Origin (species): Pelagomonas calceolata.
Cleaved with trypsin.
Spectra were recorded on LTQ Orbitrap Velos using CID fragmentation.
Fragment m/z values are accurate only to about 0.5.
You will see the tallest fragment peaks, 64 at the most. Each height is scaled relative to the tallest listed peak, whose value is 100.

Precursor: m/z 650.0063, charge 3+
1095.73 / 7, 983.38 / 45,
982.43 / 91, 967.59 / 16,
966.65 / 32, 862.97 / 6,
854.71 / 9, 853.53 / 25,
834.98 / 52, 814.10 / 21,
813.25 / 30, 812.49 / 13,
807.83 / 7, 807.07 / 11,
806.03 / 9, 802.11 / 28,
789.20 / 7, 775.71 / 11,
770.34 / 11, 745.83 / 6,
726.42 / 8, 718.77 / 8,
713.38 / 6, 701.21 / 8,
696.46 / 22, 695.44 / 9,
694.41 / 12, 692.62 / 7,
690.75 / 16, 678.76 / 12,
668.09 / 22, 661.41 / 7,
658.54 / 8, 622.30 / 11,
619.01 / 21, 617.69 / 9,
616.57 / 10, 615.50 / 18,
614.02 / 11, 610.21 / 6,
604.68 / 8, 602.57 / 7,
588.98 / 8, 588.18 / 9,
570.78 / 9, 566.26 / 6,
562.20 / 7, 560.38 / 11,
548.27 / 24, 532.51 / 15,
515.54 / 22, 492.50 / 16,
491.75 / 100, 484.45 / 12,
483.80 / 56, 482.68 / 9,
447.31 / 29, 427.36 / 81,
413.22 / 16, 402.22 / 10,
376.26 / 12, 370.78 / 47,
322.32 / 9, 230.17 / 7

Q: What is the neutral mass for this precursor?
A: Neutral mass: 1946.997 Da; formula: (m/z − 1.00728) × 3.

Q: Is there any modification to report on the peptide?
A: Yes, the following: a TMT 6/10/11-plex tag on the N-terminus and oxidation on M13.

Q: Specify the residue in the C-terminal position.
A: Arginine [R].

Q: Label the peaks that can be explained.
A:
ion	m/z
y(4)	566.26
y(5)	713.38
y(6)	770.34
y(8)	982.43
y(8)^2+	491.75
y(9)	1095.73
y(10)^2+	604.68
b(2)	402.22
b(3)	515.54
b(5)^2+	370.78
b(6)	853.53
b(6)^2+	427.36
b(7)	966.65
b(7)^2+	483.80
b(8)^2+	532.51
y(9)^2+ or y(4)-H2O	548.27
b(6) M+1	854.71
b(7) M+1	967.59
y(8) M+1	983.38

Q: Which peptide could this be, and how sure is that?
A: (tmt)-TALQPLLPDGFDM(ox)ER
P(correct): 99%

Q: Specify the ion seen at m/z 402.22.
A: m/z: 402.22 | Ion: b(2) | Description: the first 2 residues (TA), charge 1+

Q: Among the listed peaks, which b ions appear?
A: b2, b3, b5, b6, b7 and b8.

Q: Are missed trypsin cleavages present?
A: No site was missed.